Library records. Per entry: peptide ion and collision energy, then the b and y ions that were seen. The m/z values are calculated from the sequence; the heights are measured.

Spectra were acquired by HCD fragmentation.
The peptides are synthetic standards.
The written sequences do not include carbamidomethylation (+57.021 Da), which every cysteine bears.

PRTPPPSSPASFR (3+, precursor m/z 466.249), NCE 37
848.4261 [25] (y8)
820.4312 [4] (b8)
751.3734 [29] (y7)
733.3992 [5] (b7)
664.3413 [22] (y6)
577.3093 [100] (y5)
549.3143 [3] (b5)
480.2565 [59] (y4)
473.2431 [2] (y9(2+))
452.2616 [10] (b4)
409.2194 [31] (y3)
367.2032 [3] (b7(2+))
355.2088 [26] (b3)
323.6872 [7] (b6(2+))
322.1874 [5] (y2)
289.1583 [32] (y5(2+))
275.1608 [23] (b5(2+))
254.1611 [14] (b2)
226.6344 [14] (b4(2+))
178.1080 [5] (b3(2+))
175.1190 [23] (y1)

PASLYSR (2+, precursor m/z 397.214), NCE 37
696.3675 [100] (y6)
625.3304 [82] (y5)
538.2984 [19] (y4)
425.2143 [26] (y3)
262.1510 [15] (y2)
256.1292 [14] (b3)
175.1190 [82] (y1)
169.0972 [43] (b2)

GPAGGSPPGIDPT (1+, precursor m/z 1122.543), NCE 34
906.4316 [5] (b11)
791.4046 [8] (b10)
783.3883 [1] (y8)
696.3563 [100] (y7)
678.3206 [6] (b9)
621.2991 [2] (b8)
599.3035 [15] (y6)
524.2463 [6] (b7)
427.1936 [5] (b6)
340.1616 [2] (b5)
332.1452 [4] (y3)
283.1401 [3] (b4)
226.1186 [3] (b3)
217.1183 [7] (y2)
155.0815 [5] (b2)

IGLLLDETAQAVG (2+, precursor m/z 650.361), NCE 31
1125.6150 [95] (b11)
1054.5779 [93] (b10)
926.5193 [77] (b9)
855.4822 [41] (b8)
754.4345 [32] (b7)
625.3920 [26] (b6)
510.3650 [55] (b5)
397.2809 [78] (b4)
284.1969 [81] (b3)
175.1077 [100] (y2)
171.1128 [54] (b2)

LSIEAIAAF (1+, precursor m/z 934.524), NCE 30
698.4083 [11] (b7)
627.3712 [20] (b6)
514.2871 [100] (b5)
443.2500 [21] (b4)
314.2074 [7] (b3)
237.1234 [10] (y2)
201.1234 [32] (b2)
166.0863 [6] (y1)

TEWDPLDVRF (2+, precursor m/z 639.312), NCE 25
1047.5258 [61] (y8)
956.4360 [1] (b8)
861.4465 [37] (y7)
857.3676 [2] (b7)
746.4196 [100] (y6)
742.3406 [1] (b6)
649.3668 [4] (y5)
588.7878 [1] (y9(2+))
556.7722 [2] (b9(2+))
536.2827 [6] (y4)
532.2038 [21] (b4)
524.2665 [18] (y8(2+))
431.2269 [2] (y7(2+))
421.2558 [18] (y3)
417.1768 [10] (b3)
373.7134 [24] (y6(2+))
322.1874 [6] (y2)
231.0975 [67] (b2)

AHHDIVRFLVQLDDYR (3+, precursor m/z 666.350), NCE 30
1021.5313 [2] (y8)
908.4472 [4] (y7)
894.9732 [100] (y14(2+))
830.4337 [14] (b14(2+))
826.4437 [30] (y13(2+))
809.3788 [6] (y6)
768.9303 [16] (y12(2+))
712.3882 [5] (y11(2+))
681.3203 [2] (y5)
658.8647 [5] (b11(2+))
594.8354 [1] (b10(2+))
568.2361 [2] (y4)
545.3013 [6] (b9(2+))
488.7592 [2] (b8(2+))
461.1891 [4] (b4)
453.2092 [5] (y3)
415.2250 [1] (b7(2+))
346.1622 [6] (b3)
338.1823 [59] (y2)
209.1033 [49] (b2)
175.1190 [5] (y1)

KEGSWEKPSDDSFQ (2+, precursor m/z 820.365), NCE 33
1511.6285 [2] (y13)
1493.6543 [2] (b13)
1382.5859 [3] (y12)
1346.5859 [4] (b12)
1259.5538 [4] (b11)
1144.5270 [4] (b10)
1052.4531 [3] (y9)
1029.5000 [3] (b9)
942.4680 [2] (b8)
923.4105 [9] (y8)
845.4152 [35] (b7)
795.3156 [31] (y7)
747.3308 [7] (b13(2+))
717.3203 [26] (b6)
673.7966 [10] (b12(2+))
630.2806 [13] (b11(2+))
588.2776 [11] (b5)
572.7671 [10] (b10(2+))
515.2536 [2] (b9(2+))
402.1983 [5] (b4)
381.1768 [2] (y3)
315.1663 [10] (b3)
294.1448 [24] (y2)
258.1448 [9] (b2)
147.0764 [100] (y1)

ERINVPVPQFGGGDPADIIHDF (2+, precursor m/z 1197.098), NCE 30
1976.0236 [5] (b19)
1862.9396 [5] (b18)
1749.8555 [7] (b17)
1585.7281 [14] (y15)
1466.7386 [53] (b14)
1360.6168 [4] (y13)
1213.5483 [6] (y12)
1180.6473 [8] (b10)
1114.5583 [16] (b21(2+))
1057.0449 [9] (b20(2+))
1042.4840 [3] (y9)
1033.5789 [7] (b9)
988.5154 [5] (b19(2+))
931.9734 [5] (b18(2+))
927.4570 [54] (y8)
875.4314 [8] (b17(2+))
808.4676 [63] (b7)
759.3672 [6] (y6)
644.3402 [11] (y5)
612.3464 [31] (b5)
531.2562 [22] (y4)
513.2780 [6] (b4)
418.1721 [100] (y3)
399.2350 [4] (b3)

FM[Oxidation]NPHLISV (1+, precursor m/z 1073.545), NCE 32
956.4658 [11] (b8)
926.4764 [2] (y8)
869.4338 [62] (b7)
779.4410 [9] (y7)
756.3497 [100] (b6)
665.3981 [62] (y6)
643.2657 [82] (b5)
568.3453 [19] (y5)
506.2068 [5] (b4)
409.1540 [26] (b3)
295.1111 [19] (b2)
205.1183 [3] (y2)

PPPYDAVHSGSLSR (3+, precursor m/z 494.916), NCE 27
913.4850 [3] (y9)
842.4479 [2] (y8)
743.3795 [22] (y7)
740.3614 [20] (b7)
693.3441 [85] (y13(2+))
644.8177 [100] (y12(2+))
641.2930 [7] (b6)
606.3206 [54] (y6)
596.2913 [8] (y11(2+))
570.2559 [8] (b5)
519.2885 [20] (y5)
514.7596 [8] (y10(2+))
482.7298 [7] (b9(2+))
462.2671 [2] (y4)
457.2462 [17] (y9(2+))
439.2138 [15] (b8(2+))
372.1934 [27] (y7(2+))
195.1128 [10] (b2)
175.1190 [5] (y1)